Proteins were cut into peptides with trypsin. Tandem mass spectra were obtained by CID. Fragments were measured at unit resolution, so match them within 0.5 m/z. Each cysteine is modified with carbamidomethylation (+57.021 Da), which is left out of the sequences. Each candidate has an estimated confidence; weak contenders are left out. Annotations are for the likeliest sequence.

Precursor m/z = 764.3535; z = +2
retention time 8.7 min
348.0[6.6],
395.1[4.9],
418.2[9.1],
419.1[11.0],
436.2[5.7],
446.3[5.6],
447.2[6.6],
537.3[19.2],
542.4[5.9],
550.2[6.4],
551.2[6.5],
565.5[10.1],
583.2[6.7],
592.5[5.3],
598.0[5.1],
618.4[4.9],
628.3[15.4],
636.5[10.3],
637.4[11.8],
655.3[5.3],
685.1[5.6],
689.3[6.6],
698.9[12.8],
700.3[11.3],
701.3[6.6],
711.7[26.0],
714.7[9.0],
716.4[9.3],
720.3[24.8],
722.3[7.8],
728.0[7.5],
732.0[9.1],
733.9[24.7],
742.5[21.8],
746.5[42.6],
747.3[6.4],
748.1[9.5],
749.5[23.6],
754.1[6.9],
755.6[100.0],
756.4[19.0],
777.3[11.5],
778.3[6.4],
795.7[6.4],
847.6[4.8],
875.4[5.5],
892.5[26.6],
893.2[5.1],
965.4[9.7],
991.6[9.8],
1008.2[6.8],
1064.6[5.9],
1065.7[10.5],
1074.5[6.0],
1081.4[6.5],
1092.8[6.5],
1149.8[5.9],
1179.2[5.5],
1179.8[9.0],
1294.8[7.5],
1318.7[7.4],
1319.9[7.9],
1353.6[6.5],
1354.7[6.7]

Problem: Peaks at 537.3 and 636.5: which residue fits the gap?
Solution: The separation is 99.2, consistent with valine (V) at residue mass 99.1.

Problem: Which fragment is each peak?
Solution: 418.2: y4-H2O | 419.1: a5 or y4-NH3 | 436.2: y4 | 447.2: b5 | 537.3: y5 | 618.4: y6-H2O | 636.5: y6 | 749.5: a8 | 755.6: parent-H2O++ | 777.3: b8 | 778.3: b8 M+1 | 875.4: b9-NH3 | 892.5: b9 | 991.6: b10 | 1074.5: b11-H2O | 1179.8: b12

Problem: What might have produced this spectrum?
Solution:
1) SSGSQSSRDVTSSSR, probability 99%

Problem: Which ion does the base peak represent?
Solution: m/z 755.6 represents parent-H2O++, namely the whole peptide after loss of water.

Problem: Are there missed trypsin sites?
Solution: Yes, 1; the enzyme did not cut after R8.

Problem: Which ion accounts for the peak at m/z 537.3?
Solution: Identity of m/z 537.3: y5 - the last 5 residues (TSSSR), charge 1+.